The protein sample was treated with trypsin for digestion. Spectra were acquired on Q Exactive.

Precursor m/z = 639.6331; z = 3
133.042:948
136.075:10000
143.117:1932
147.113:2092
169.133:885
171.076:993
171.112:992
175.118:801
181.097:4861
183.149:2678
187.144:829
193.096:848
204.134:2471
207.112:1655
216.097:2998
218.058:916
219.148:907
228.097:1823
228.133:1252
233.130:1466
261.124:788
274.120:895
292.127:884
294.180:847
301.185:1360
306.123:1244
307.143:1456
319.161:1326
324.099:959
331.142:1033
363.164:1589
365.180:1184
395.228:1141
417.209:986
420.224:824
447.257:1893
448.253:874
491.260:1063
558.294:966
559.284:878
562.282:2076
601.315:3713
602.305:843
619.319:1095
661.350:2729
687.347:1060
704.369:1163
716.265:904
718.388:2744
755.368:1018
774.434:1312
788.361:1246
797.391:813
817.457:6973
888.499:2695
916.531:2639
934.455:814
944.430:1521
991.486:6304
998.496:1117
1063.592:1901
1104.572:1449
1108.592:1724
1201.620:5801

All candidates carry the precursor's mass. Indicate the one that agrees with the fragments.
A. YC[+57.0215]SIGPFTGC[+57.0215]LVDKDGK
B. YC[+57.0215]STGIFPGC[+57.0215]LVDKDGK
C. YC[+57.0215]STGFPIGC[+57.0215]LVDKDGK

Option: C; peptide: YC[+57.0215]STGFPIGC[+57.0215]LVDKDGK. Matching the b and y ions to the spectrum gives 11 for A, 11 for B and 15 for C.

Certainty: very high, 99%
Assignments: immonium C(cam) at 133.042 | immonium Y at 136.075 | y1 at 147.113 | y2 at 204.134 | y3 at 319.161 | b2 at 324.099 | int(IGC[+57.0215]) at 331.142 | y4 at 447.257 | y5 at 562.282 | y11^2 at 601.315 | y6 at 661.350 | b6 at 716.265 | y7 at 774.434 | y15^2 at 797.391 | y8 at 934.455 | y9 at 991.486 | y10 at 1104.572 | y11 at 1201.620